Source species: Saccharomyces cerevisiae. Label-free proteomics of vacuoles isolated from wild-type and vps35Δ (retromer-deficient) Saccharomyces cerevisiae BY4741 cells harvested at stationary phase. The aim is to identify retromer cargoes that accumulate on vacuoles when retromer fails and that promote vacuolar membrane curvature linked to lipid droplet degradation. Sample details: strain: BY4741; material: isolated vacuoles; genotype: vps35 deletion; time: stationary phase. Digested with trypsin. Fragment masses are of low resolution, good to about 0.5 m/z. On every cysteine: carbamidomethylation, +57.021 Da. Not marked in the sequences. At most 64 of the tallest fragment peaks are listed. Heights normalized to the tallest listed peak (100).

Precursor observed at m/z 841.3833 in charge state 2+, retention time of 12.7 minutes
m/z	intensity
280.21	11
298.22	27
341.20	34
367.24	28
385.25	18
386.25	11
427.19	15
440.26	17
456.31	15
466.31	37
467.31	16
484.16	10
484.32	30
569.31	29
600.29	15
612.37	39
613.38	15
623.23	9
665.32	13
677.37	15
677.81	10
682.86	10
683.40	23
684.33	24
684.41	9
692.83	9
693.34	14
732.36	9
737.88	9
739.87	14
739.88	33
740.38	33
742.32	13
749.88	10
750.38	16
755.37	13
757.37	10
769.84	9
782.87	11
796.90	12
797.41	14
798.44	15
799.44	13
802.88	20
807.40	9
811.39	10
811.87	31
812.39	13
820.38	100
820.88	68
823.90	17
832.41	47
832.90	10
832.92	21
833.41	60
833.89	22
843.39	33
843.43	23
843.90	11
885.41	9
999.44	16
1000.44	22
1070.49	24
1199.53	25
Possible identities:
- SPLSVQADEADEVHNA	99%
Elemental formula: C69H108N20O29; Theoretical neutral mass: 1680.7591 Da; Precursor mass error: -4.2 ppm; Share of listed intensity explained: 40%; Organism: Saccharomyces cerevisiae; Measured neutral mass: 1680.752 Da; Residues whose order the peaks leave open: S1-L3, N15-A16
Peak annotations: {"b3-18": 280.21, "b3": 298.22, "y3": 341.20, "b4-18": 367.24, "b4": 385.25, "y4": 440.26, "a5": 456.31, "b5-18": 466.31, "b5-18 M+1": 467.31, "b5": 484.32, "y5": 569.31, "b6": 612.37, "b6 M+1": 613.38, "b7-18": 665.32, "b7": 683.40, "y6": 684.33, "y13^2": 692.83, "b14^2": 739.88, "y7": 755.37, "b8": 798.44, "prec-18^2": 832.41, "y9": 999.44, "y10": 1070.49}